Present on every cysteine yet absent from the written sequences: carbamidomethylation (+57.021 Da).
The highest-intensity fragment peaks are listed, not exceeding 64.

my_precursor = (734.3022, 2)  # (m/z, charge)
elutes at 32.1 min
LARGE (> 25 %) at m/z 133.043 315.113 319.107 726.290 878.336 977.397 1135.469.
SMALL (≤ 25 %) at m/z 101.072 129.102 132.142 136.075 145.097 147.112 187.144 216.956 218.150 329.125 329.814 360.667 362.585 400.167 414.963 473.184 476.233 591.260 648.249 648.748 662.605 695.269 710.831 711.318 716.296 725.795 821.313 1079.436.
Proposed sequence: ATCGTVGDDN[Deamidated]EEAK
Est. probability: 99%
Modifications: deamidation on N10
Calculated mass: 1466.5831 Da
Backbone bonds with an ion: 9 of 13
Neutral mass: 1466.590 Da
Order not shown by the fragments: A1-T2, G4-T5
Peak annotations:
* 129.102 = y1-18
* 133.043 = immonium C(cam)
* 145.097 = a2
* 147.112 = y1
* 218.150 = y2
* 315.113 = b3-18
* 319.107 = int. TCG
* 473.184 = b5-18
* 476.233 = y4
* 591.260 = y5
* 648.249 = y12^2
* 648.748 = y12^2 iso1
* 821.313 = y7
* 878.336 = y8
* 977.397 = y9
* 1135.469 = y11

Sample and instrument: Organism(s): Homo sapiens. Experimental condition: material: prostate tissue, FFPE radical prostatectomy; extract: whole cell protein extract, FASP digest; method: super-SILAC spike-in, SAX fractionation, Q Exactive. Peptides were generated by digestion with trypsin. Spectra were acquired by HCD fragmentation.